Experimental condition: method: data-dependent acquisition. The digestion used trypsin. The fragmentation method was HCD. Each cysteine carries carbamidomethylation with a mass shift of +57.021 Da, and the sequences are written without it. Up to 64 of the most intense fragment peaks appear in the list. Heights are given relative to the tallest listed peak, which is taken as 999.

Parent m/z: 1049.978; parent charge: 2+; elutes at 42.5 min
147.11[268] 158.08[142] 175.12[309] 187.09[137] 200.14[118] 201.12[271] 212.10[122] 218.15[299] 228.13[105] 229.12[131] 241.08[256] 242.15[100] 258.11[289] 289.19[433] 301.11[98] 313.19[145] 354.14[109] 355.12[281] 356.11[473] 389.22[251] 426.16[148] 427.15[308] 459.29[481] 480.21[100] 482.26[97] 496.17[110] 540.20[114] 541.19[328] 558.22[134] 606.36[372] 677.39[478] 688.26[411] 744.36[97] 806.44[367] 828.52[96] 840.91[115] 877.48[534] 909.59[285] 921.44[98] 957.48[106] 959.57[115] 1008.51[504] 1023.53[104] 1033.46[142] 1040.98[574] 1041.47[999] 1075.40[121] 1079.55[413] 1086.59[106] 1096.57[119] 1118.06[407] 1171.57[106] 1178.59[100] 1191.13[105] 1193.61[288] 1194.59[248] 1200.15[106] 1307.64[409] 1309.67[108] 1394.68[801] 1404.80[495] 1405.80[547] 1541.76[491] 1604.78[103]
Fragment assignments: 147.11 y1; 200.14 y2-H2O; 201.12 y2-NH3; 218.15 y2; 241.08 b2-NH3; 242.15 int(K(+42.01)A); 258.11 b2; 289.19 y3; 301.11 int(DAN); 313.19 int(K(+42.01)AA); 355.12 b3-H2O; 356.11 b3-NH3; 389.22 int(AFK(+42.01)); 426.16 b4-H2O; 427.15 b4-NH3; 459.29 y4; 540.20 b5-H2O; 541.19 b5-NH3; 558.22 b5; 606.36 y5; 677.39 y6; 688.26 b6-NH3; 806.44 y7; 877.48 y8; 921.44 y17^2; 1008.51 y9; 1040.98 precursor-H2O^2; 1041.47 precursor-NH3^2; 1079.55 y10; 1193.61 y11; 1307.64 y12; 1394.68 y13; 1541.76 y14
Candidate peptides: {"QEDANFSNNAMAEAFK(+42.01)AAK": 0.90}
Modifications: acetylation on K16
Monoisotopic mass: 2097.9426 Da
Matched intensity: 69%
Cleavages seen: 15 of 18
Observed mass: 2097.941 Da
Residues whose order the peaks leave open: Q1-E2, D3-N5